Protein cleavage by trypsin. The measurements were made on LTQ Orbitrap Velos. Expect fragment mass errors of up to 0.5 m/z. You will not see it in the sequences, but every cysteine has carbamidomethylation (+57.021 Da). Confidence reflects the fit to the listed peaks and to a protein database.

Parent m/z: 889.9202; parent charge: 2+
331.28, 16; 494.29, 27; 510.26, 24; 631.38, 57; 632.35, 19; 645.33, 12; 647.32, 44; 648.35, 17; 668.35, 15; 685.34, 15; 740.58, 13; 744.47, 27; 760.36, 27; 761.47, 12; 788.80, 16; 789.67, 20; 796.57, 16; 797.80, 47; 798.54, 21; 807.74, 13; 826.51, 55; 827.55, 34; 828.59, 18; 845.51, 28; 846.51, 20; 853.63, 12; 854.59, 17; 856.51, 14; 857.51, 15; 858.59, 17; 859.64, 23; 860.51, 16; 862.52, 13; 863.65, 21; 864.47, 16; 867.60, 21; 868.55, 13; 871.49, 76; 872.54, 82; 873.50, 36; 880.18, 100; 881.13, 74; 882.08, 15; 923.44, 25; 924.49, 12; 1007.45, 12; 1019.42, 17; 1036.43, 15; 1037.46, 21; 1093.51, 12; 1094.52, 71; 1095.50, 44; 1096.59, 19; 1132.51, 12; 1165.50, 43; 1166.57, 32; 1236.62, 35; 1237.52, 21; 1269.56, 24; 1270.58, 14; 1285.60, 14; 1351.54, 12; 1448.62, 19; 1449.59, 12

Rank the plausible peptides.
AINEDAAGNYIH[Oxidation]YGVR (confidence 0.85) or another sequence or form (confidence 0.15)

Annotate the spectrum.
331.28 [y3] | 494.29 [y4] | 647.32 [y5] | 648.35 [y5 13C] | 668.35 [b7-NH3] | 685.34 [b7] | 760.36 [y6] | 761.47 [y6 13C] | 797.80 [y14^2] | 854.59 [y15^2] | 923.44 [y7] | 924.49 [y7 13C] | 1019.42 [b10] | 1037.46 [y8] | 1094.52 [y9] | 1095.50 [y9 13C] | 1132.51 [b11] | 1165.50 [y10] | 1166.57 [y10 13C] | 1236.62 [y11] | 1237.52 [y11 13C] | 1285.60 [b12] | 1351.54 [y12] | 1448.62 [b13] | 1449.59 [b13 13C]

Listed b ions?
b7, b10, b11, b12 and b13.

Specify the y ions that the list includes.
y3, y4, y5, y6, y7, y8, y9, y10, y11, y12, y14 and y15.

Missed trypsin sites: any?
It has none.

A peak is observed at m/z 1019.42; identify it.
For m/z 1019.42, the assignment is b10: the first 10 residues (AINEDAAGNY), charge 1+.